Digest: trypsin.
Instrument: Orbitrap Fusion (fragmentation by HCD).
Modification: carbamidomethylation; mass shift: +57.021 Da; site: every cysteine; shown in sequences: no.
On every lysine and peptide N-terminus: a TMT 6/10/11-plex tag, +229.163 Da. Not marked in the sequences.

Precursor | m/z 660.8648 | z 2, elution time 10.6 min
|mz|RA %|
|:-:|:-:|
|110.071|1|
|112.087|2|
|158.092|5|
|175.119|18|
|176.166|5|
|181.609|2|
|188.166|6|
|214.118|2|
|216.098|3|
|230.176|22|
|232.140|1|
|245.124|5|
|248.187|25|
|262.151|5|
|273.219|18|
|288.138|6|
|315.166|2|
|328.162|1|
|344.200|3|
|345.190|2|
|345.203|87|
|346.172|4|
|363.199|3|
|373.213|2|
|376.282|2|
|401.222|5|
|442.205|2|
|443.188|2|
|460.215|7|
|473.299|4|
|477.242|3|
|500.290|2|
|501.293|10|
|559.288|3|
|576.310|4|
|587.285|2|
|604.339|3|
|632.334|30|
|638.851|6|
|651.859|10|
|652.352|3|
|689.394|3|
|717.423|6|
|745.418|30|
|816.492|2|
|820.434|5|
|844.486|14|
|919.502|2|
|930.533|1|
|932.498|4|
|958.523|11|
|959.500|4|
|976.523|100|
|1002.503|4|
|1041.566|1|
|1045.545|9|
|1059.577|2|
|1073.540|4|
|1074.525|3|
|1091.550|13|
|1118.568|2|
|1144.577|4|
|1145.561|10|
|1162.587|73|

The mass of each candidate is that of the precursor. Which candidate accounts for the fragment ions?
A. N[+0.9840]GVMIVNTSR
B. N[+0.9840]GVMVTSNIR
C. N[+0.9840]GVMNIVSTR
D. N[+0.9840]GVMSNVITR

Answer: A

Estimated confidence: near certain
Labelled peaks:
y9	976.523
b4	632.334
b5	745.418
y1	175.119
b6	844.486
b7	958.523
precursor-H2O^2+	651.859
y4-NH3	460.215
int(GVM)	288.138
y7	820.434
y2-NH3	245.124
y1-NH3	158.092
y2	262.151
int(GVMI)	401.222
y5	576.310
y3-NH3	346.172
y9-NH3	959.500
y6	689.394
y4	477.242
int(NT)	216.098
y5-NH3	559.288
precursor-NH3^2+	652.352
y3	363.199
int(VMI)	344.200
int(VN)	214.118
y8	919.502
int(VNT)	315.166
y3-H2O	345.190
b8	1059.577
imm R-NH3	112.087
a7	930.533
b8-H2O	1041.566